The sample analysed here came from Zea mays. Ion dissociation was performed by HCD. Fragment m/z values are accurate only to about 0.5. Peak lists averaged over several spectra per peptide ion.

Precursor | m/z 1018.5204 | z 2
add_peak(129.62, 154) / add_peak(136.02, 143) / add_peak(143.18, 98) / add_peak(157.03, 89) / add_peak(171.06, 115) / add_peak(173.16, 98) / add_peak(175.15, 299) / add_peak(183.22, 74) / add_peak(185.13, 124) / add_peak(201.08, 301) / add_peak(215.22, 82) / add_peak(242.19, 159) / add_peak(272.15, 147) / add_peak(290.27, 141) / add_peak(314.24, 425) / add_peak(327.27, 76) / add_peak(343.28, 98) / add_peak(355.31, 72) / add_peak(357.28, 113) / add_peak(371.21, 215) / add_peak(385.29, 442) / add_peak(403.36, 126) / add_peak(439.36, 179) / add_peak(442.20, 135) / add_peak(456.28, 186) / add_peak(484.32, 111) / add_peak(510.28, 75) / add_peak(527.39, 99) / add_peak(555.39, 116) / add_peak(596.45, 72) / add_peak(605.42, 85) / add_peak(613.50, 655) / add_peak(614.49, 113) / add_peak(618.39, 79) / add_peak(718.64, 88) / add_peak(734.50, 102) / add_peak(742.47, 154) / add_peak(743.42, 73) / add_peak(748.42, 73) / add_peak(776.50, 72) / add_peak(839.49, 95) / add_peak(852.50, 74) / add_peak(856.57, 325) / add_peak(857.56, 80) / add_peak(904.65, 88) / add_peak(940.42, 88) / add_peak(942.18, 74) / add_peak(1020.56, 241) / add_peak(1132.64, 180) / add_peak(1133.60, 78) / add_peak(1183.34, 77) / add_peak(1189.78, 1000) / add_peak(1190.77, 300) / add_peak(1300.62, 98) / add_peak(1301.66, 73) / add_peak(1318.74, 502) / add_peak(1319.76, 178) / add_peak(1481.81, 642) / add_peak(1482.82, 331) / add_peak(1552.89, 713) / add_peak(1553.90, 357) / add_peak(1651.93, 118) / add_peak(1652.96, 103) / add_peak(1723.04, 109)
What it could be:
#1 AEIAVAYEGLYNEPIIDR - 0.99
Elemental formula: C92H142N22O30; Residues whose order the peaks leave open: A1-E2, L10-Y11, P14-I15
Assignments: {"y10": 1189.78, "y13": 1552.89, "y5": 613.50, "y12": 1481.81, "y11": 1318.74, "b4": 385.29, "b3": 314.24, "y13 isotope": 1553.90, "y12 isotope": 1482.82, "y7": 856.57, "b2": 201.08, "y10 isotope": 1190.77, "y1": 175.15, "a5": 456.28, "y9": 1132.64, "y11 isotope": 1319.76, "y6": 742.47, "y2-H2O": 272.15, "immonium Y": 136.02, "y2": 290.27, "y3": 403.36, "y14": 1651.93, "b6": 555.39, "a4": 357.28, "y5 isotope": 614.49, "b5": 484.32, "y15": 1723.04, "y14 isotope": 1652.96, "a6": 527.39, "a2": 173.16, "y7-NH3": 839.49, "b7": 718.64, "b9": 904.65, "y7 isotope": 857.56, "y9 isotope": 1133.60, "b2-H2O": 183.22, "y6 isotope": 743.42, "y5-NH3": 596.45}